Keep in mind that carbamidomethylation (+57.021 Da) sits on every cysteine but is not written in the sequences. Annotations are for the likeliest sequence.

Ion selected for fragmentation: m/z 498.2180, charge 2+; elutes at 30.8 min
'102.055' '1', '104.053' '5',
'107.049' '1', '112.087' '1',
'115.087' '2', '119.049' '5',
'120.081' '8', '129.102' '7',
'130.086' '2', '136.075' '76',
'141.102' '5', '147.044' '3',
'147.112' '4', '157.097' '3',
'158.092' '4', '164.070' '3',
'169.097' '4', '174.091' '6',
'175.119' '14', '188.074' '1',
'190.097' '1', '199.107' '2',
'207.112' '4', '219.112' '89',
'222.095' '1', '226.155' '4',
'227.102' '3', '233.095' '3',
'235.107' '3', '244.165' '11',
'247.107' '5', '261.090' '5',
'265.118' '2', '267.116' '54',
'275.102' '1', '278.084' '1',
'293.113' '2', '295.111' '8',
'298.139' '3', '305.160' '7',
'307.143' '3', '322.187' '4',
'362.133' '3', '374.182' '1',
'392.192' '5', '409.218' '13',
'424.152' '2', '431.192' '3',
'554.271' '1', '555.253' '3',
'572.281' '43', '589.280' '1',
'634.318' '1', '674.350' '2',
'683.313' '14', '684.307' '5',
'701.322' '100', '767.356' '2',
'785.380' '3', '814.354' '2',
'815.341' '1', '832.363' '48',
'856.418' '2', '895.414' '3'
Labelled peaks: y1 = 175.119, y2 = 322.187, y3 = 409.218, y4 = 572.281, y5 = 701.322, y6 = 832.363, b2 = 295.111, b3 = 424.152, y1-17 = 158.092, y2-17 = 305.160, y3-17 = 392.192, y4-18 = 554.271, y4-17 = 555.253, y5-18 = 683.313, y6-18 = 814.354, y6-17 = 815.341, a2 = 267.116, int SF-28 = 207.112, int ME-28 = 233.095, int SF = 235.107, int ME = 261.090, int EY-28 = 265.118, int EY-18 = 275.102, int EY = 293.113, imm. E = 102.055, imm. M = 104.053, imm. R-17 = 112.087, imm. F = 120.081, imm. Y = 136.075
Peptide candidates:
* YMEYSFR, 0.99
Modifications: none
Calculated monoisotopic mass: 994.4219 Da
Mass error: -0.4 ppm
Cleavages seen: 6 of 6
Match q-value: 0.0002
Protein match: Titin (TTN, Q8WZ42)
Protein's organism: Homo sapiens
Order not fixed by the main ion series: none

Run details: Sample source (organism): Homo sapiens. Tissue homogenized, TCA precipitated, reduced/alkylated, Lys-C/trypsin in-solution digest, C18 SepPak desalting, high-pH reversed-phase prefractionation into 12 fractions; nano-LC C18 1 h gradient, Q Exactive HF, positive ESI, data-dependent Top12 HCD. Experimental condition: material: right atrium biopsy; clinical group: mitral valve regurgitation; fraction: 3. Proteolytic enzyme: trypsin. How were the ions fragmented? By HCD.